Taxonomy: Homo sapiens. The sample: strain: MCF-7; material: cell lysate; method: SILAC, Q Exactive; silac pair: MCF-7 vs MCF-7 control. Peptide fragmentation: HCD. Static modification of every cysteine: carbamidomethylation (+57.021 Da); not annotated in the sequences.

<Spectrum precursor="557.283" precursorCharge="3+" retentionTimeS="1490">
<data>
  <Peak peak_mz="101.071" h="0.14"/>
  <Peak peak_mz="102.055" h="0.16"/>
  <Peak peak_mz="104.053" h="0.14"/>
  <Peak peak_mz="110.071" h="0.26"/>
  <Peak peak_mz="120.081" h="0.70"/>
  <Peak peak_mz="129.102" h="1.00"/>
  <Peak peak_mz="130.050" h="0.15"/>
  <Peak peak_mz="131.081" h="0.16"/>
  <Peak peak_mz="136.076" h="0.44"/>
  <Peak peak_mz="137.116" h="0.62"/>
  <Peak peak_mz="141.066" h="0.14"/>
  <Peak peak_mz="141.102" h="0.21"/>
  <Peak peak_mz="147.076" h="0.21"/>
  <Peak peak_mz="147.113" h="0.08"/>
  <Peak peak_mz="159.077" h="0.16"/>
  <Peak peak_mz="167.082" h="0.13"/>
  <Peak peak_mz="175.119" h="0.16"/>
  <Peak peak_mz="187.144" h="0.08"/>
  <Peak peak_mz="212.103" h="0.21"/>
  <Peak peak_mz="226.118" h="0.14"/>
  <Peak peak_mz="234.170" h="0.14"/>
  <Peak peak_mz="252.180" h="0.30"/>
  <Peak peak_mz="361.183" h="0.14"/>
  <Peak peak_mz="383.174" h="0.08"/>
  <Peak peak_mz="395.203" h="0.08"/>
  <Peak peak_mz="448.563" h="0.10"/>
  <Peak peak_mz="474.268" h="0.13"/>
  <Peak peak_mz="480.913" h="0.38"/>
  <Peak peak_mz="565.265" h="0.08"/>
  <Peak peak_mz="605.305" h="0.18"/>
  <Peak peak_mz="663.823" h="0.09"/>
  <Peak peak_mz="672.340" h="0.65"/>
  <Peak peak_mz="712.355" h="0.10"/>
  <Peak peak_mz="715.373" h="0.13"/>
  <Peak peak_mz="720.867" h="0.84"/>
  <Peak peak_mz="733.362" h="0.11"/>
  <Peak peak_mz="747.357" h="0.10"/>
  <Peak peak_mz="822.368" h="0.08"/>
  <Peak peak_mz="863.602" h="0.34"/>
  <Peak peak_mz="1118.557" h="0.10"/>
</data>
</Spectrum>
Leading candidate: ASAPPQEQKQMLGER (firm, 99%)
Elemental formula: C69H116N22O24S
Cleavages seen: 9 of 14
Source protein: Polyadenylate-binding protein 1 (PABPC1, P11940)
Location: 551-565
Protein's organism: Homo sapiens
Neutral mass: 1668.827 Da
Fragment ions:
| m/z | ion |
|---|---|
| 175.119 | y1 +R |
| 361.183 | y3 +GE |
| 474.268 | y4 +L |
| 605.305 | y5 +M |
| 733.362 | y6 +Q |
| 1118.557 | y9 +EQK |
| 672.340 | y11²⁺ +PQ |
| 720.867 | y12²⁺ +P |
| 480.913 | y12³⁺ |
| 159.077 | b2 +AS |
| 663.823 | y11-NH3²⁺ |
| 712.355 | y12-NH3²⁺ |
| 141.066 | b2-H2O |
| 212.103 | b3-H2O |
| 131.081 | a2 |
| 101.071 | imm(Q) |
| 102.055 | imm(E) |
| 104.053 | imm(M) |